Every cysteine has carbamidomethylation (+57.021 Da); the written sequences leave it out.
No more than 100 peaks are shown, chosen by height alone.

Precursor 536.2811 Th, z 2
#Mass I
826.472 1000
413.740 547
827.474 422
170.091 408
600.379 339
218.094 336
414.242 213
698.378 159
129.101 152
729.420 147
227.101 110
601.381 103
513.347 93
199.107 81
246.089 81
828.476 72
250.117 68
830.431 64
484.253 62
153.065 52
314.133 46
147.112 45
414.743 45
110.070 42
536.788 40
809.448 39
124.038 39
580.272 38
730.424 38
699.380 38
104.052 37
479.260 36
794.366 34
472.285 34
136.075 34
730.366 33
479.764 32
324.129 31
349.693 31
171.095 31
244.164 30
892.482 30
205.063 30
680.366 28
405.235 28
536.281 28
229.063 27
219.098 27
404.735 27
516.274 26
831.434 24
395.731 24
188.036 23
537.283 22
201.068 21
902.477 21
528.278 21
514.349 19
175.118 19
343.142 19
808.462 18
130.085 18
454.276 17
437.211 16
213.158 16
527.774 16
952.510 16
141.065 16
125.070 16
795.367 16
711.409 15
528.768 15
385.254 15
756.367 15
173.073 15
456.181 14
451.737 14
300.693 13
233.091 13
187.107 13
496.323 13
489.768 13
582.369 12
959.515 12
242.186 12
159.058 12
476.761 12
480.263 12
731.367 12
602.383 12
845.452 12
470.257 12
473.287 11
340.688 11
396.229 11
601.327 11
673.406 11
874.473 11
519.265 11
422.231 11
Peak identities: 147.112 y1 +K | 513.347 y4 +PIR | 600.379 y5 +S | 300.693 y5^2+ | 729.420 y6 +E | 826.472 y7 +P | 413.740 y7^2+ | 479.260 y8^2+ +M | 246.089 b2 +NM | 343.142 b3 +P | 129.101 y1-H2O | 130.085 y1-NH3 | 496.323 y4-NH3 | 582.369 y5-H2O | 711.409 y6-H2O | 808.462 y7-H2O | 809.448 y7-NH3 | 404.735 y7-H2O^2+ | 470.257 y8-H2O^2+ | 229.063 b2-NH3 | 218.094 a2 | 536.281 precursor^2+ | 199.107 PE-CO internal | 227.101 PE internal | 314.133 PES internal | 454.276 SPIR internal | 680.366 PESPIR internal | 104.052 immonium M | 219.098 a2 iso1 | 405.235 y7-H2O^2+ iso1 | 414.242 y7^2+ iso1 | 414.743 y7^2+ iso2 | 479.764 y8^2+ iso1 | 480.263 y8^2+ iso2 | 514.349 y4 iso1 | 601.381 y5 iso1 | 602.383 y5 iso2 | 730.424 y6 iso1 | 827.474 y7 iso1 | 828.476 y7 iso2
Proposed sequence: NMPESPIRK, probability 0.99
PTMs: none
Formula: C45H78N14O14S
Calculated monoisotopic mass: 1070.5543 Da
Matched intensity: 69%
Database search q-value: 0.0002
Organism: Flavobacterium johnsoniae
Order not fixed by the main ion series: P6-R8

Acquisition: The sample material stems from Flavobacterium johnsoniae UW101. Cells fractionated into membrane, soluble and culture fluid; SDS-PAGE, 12 gel bands excised, in-gel trypsin digestion; label-free LC-MS/MS on Orbitrap Fusion Lumos. Conditions of this sample: strain: UW101; material: soluble fraction; extract: SDS-PAGE gel bands, trypsin digest. Protease for the digest: trypsin. Data acquired on Orbitrap Fusion Lumos.